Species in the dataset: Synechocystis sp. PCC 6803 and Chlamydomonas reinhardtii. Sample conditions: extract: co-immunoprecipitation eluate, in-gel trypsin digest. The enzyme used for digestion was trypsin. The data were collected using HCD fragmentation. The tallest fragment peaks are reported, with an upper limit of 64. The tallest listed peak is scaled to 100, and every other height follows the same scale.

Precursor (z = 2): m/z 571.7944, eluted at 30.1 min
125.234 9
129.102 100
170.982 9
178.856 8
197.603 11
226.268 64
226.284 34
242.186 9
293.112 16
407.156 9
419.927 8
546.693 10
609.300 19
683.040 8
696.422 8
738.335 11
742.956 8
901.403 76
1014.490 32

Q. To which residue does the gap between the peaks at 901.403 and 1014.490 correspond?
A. Observed 113.087, residue mass 113.084, matched to leucine or isoleucine (L/I).

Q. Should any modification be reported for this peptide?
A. Negative.

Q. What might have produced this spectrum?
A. KIYENFSNK
Confidence: 0.99

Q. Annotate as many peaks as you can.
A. y1-H2O at 129.102 | y7 at 901.403 | y8 at 1014.490 | y5 at 609.300 | y6 at 738.335 | int(YEN) at 407.156 | b2 at 242.186

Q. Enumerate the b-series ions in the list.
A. b2.